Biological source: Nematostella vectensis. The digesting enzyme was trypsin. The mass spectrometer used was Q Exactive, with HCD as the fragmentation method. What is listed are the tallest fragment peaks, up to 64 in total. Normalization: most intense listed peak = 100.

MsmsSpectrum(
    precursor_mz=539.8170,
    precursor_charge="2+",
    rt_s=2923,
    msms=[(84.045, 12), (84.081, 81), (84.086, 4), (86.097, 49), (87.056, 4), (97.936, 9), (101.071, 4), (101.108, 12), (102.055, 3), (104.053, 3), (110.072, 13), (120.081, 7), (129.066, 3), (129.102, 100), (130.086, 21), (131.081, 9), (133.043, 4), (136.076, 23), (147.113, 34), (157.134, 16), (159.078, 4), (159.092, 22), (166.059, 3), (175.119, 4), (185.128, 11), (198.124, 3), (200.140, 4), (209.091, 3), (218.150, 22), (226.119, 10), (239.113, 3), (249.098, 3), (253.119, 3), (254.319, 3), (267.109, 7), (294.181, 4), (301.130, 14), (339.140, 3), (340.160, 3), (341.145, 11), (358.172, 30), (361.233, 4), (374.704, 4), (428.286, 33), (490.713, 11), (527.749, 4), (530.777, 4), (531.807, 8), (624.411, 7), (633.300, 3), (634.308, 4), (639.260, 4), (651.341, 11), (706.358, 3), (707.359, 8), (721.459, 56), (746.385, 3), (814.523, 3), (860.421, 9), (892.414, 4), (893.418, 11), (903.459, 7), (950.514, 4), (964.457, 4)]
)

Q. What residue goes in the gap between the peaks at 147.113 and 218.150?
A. Difference 71.037, in line with alanine (A) (residue mass 71.037).

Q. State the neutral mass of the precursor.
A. Evaluating 2 × (m/z − 1.00728) gives 1077.619 Da.

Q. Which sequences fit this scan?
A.
* KNDPPVPLAK [0.99]

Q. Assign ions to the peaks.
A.
147.113 y1
218.150 y2
428.286 y4
624.411 y6
721.459 y7
361.233 y7 2+
358.172 b3
651.341 b6
374.704 b7 2+
129.102 y1-H2O
130.086 y1-NH3
200.140 y2-H2O
226.119 b2-NH3
340.160 b3-H2O
341.145 b3-NH3
101.108 a1
294.181 int(PPV)
84.081 imm K-NH3
86.097 imm L/I
87.056 imm N

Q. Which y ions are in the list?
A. y1, y2, y4, y6 and y7.